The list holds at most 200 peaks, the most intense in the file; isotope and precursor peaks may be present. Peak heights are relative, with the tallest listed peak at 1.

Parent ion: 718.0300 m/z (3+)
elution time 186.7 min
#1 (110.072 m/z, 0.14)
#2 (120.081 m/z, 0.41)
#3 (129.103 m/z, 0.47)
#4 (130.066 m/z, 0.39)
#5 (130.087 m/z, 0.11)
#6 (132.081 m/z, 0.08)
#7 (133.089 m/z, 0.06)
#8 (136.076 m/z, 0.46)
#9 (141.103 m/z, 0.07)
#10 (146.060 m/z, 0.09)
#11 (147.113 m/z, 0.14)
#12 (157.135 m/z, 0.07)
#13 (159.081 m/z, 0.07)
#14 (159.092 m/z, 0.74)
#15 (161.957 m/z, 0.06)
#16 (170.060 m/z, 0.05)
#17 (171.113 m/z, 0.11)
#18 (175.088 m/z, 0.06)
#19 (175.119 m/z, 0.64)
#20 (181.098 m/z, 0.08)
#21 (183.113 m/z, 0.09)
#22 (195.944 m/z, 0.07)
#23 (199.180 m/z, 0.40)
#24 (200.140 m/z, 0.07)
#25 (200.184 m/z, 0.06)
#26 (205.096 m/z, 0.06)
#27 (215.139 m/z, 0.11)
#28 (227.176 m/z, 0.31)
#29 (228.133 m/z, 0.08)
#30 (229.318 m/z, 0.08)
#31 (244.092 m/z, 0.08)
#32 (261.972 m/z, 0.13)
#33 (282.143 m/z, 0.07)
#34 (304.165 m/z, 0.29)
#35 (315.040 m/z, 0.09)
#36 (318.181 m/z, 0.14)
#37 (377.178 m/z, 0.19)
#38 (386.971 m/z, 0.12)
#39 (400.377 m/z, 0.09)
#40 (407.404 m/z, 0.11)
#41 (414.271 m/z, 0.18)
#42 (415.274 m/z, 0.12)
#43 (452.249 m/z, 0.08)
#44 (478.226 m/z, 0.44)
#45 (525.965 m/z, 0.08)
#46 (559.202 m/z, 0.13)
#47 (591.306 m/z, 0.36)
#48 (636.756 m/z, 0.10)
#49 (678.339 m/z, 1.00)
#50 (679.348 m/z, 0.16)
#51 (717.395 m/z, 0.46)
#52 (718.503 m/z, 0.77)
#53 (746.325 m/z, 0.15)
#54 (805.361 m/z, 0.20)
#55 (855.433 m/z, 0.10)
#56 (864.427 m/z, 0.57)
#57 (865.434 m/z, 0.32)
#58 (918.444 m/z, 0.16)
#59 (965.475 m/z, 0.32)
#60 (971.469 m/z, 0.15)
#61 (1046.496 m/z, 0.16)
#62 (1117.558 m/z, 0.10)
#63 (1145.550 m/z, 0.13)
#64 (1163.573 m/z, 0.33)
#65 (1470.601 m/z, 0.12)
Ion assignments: 175.12 -> y1 | 377.18 -> y3 | 478.23 -> y4 | 591.31 -> y5 | 678.34 -> y6 | 864.43 -> y7 | 965.48 -> y8 | 1163.57 -> y10 | 227.18 -> b2 | 1145.55 -> y10-H2O | 199.18 -> a2 | 200.14 -> int. NL-CO | 215.14 -> int. LT | 228.13 -> int. NL | 244.09 -> int. NE | 136.08 -> Y immonium | 159.09 -> W immonium | 200.18 -> a2+i | 679.35 -> y6+i | 865.43 -> y7+i
Possible sequences:
1) ILYQNLNEPTTWSLTSDR isolated at M+1: 0.90
Modified residues: none | Explained intensity: 50% | Backbone bonds with an ion: 9 of 17 | Precursor neutral mass: 2151.068 Da (M+1 peak) | Order not shown by the fragments: Y3-E8, P9-T10, S16-D17

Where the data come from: Sample species: Homo sapiens. Conditions of this sample: strain: HEK293T; material: cells; method: Q Exactive, data-dependent MS/MS. Proteins were subjected to digestion with trypsin. Peptide fragmentation: HCD.